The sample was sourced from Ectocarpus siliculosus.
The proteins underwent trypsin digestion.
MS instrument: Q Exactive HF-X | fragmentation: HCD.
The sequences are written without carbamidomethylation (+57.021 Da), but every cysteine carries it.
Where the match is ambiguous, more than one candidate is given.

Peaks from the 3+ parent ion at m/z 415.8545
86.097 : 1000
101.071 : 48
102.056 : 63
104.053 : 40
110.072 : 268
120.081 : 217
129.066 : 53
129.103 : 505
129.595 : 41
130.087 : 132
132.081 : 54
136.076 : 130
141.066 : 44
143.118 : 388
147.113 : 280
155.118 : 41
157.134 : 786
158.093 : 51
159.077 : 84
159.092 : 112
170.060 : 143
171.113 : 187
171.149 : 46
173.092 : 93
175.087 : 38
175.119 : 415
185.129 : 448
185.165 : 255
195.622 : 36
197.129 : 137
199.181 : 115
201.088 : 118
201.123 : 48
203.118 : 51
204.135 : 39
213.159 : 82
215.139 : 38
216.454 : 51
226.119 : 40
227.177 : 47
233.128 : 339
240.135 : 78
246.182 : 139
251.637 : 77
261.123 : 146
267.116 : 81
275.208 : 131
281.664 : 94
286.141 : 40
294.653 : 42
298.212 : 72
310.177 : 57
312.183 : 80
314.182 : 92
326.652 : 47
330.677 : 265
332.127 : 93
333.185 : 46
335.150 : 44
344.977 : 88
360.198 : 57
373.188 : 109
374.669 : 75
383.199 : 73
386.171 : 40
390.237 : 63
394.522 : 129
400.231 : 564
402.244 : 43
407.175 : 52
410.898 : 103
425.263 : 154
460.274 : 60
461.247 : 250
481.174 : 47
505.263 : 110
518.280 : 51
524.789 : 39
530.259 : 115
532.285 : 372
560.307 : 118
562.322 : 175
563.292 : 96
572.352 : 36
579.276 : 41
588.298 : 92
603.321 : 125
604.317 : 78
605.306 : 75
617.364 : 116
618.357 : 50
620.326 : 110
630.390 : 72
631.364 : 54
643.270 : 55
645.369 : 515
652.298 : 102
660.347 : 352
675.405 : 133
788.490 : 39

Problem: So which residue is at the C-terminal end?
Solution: Lysine, K.

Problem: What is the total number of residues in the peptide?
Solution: Peptide length = 10 residues.

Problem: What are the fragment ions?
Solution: 147.113 y1, 275.208 y2, 390.237 y3, 195.622 y3²⁺, 505.263 y4, 652.298 y5, 326.652 y5²⁺, 383.199 y6²⁺, 481.174 b4, 129.103 y1-H2O, 130.087 y1-NH3, 129.595 y2-NH3²⁺, 588.298 y5-CH4SO, 294.653 y5-CH4SO²⁺, 530.259 b5-CH4SO, 267.116 a2, 394.522 prec-CH4SO³⁺, 86.097 Imm-L/I, 104.053 Imm-M, 120.081 Imm-F

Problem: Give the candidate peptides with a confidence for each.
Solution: M(ox)FDAIM(ox)DDKK
Reliability: 0.99
Likely co-fragmented peptide: KAEMILHLHR [z=3] - 175.119 y1, 425.263 y3, 562.322 y4, 675.405 y5, 788.490 y6